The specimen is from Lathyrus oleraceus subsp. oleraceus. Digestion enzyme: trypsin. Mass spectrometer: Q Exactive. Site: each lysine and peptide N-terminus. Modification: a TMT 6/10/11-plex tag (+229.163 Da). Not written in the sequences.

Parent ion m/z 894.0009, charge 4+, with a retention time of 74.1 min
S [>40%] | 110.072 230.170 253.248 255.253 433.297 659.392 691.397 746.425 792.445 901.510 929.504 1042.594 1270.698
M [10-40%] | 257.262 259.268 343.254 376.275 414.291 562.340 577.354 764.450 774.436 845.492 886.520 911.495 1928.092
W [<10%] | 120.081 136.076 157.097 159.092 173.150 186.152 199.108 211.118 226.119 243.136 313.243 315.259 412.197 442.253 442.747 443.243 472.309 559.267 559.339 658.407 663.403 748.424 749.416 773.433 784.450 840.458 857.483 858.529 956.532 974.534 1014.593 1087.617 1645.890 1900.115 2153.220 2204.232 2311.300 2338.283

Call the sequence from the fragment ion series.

Neutral precursor mass: 3571.974 Da, from m/z 894.0009 at charge 4+.

y ladder, read from the C-terminal end, beginning with water plus a proton (19.018):
y1 376.275: +357.257 = K(+229.16)
y2 433.297: +57.022 = G
y3 562.340: +129.043 = E
y4 659.392: +97.052 = P
y5 746.425: +87.033 = S
y6 845.492: +99.067 = V
y7 974.534: +129.042 = E
y8 1087.617: +113.083 = L/I
y ion 1645.890: +558.273 = a gap that this step does not resolve
What is left from the last y ion to MH+: 1927.09 = a gap that this step does not resolve

b-ion series, N-terminus onward, starting at 1.007 (a proton):
b1 343.254: +342.247 = L/I with the terminal +229.16
b2 414.291: +71.037 = A
b3 577.354: +163.063 = Y
b4 691.397: +114.043 = N
b5 792.445: +101.048 = T
b6 929.504: +137.059 = H
b7 1042.594: +113.090 = L/I
b9 1270.698: +228.104 = possibly D + L/I, or E + V, or M + P, or N + N
b ion 1928.092: +657.394 = a gap that this step does not resolve
b ion 2153.220: +225.128 = possibly P + Q

Between the cleavages of b 2153.220 and y 1087.617, by the precursor mass: 333.15 = possibly F + W

Combined: LAYNTHL[gap 228.104][gap 657.394][gap 225.128][gap 333.15]LEVSPEGK. These steps give only the mass of each gap. Any L could be I.

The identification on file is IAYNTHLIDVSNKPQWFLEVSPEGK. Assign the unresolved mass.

ID weighs 228.111, for the gap of 228.104.
VSNK(tmt) weighs 657.401, for the gap of 657.394.
PQ weighs 225.111, for the gap of 225.128.
WF weighs 333.148, for the gap of 333.15.
Whole peptide: calculated 3571.965 Da, measured 3571.974.

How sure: 99%
Fragment annotation: imm(H) at 110.072; imm(F) at 120.081; imm(Y) at 136.076; imm(W) at 159.092; PQ internal at 226.119; tag ion at 230.170; LE internal at 243.136; a1 at 315.259; b1 at 343.254; y1 at 376.275; PQW internal at 412.197; b2 at 414.291; y2 at 433.297; NK internal at 472.309; PQWF internal at 559.267; b3-H2O at 559.339; y3 at 562.340; b3 at 577.354; VSNK internal at 658.407; y4 at 659.392; a4 at 663.403; b4 at 691.397; y5 at 746.425; a5 at 764.450; b5-H2O at 774.436; b5 at 792.445; y6 at 845.492; a6 at 901.510; b6-H2O at 911.495; b6 at 929.504; y7-H2O at 956.532; y7 at 974.534; a7 at 1014.593; b7 at 1042.594; y8 at 1087.617; b9 at 1270.698; y12 at 1645.890; a13 at 1900.115; b13 at 1928.092; b15 at 2153.220